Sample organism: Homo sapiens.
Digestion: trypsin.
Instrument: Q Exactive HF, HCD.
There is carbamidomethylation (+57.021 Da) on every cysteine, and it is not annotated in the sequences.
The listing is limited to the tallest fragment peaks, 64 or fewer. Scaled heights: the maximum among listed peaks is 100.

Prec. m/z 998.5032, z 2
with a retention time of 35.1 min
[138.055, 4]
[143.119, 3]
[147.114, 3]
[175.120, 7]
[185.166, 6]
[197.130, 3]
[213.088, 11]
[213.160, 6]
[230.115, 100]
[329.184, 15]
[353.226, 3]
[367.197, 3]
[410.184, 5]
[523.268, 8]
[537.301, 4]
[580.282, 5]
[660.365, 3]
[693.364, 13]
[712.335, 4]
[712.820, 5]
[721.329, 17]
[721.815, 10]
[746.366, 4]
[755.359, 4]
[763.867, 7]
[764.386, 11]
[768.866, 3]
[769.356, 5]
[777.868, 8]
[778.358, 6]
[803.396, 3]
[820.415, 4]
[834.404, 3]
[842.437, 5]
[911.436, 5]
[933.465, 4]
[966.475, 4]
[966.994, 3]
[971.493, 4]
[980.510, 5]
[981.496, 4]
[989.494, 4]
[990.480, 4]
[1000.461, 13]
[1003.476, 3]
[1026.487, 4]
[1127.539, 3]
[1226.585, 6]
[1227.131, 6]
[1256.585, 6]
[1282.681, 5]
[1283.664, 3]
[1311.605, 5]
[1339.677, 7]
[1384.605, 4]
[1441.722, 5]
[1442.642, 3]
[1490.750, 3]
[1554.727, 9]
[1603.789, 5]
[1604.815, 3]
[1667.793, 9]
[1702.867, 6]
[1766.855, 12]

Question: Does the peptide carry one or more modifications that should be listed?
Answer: Yes: oxidation on M9.

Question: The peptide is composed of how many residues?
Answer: 19 residues in total.

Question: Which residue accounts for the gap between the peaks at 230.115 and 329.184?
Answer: The gap comes to 99.069. The residue that fits is valine (V), residue mass 99.068.

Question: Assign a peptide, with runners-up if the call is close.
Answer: ASHNIGIAM(ox)DTEQGLIVPN
Probability correct: 0.99

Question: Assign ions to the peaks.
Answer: internal IV-CO = 185.166; internal VP = 197.130; y2-NH3 = 213.088; internal IV = 213.160; y2 = 230.115; y3 = 329.184; b4 = 410.184; b5 = 523.268; b6 = 580.282; b7 = 693.364; b14-NH3²⁺ = 712.820; b14²⁺ = 721.329; b15-H2O²⁺ = 768.866; b15-NH3²⁺ = 769.356; b15²⁺ = 777.868; b16²⁺ = 834.404; b9 = 911.436; prec-H2O²⁺ = 989.494; b10 = 1026.487; b13 = 1384.605; b15 = 1554.727; b16 = 1667.793; b17 = 1766.855

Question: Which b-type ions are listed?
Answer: b4, b5, b6, b7, b9, b10, b13, b14, b15, b16 and b17.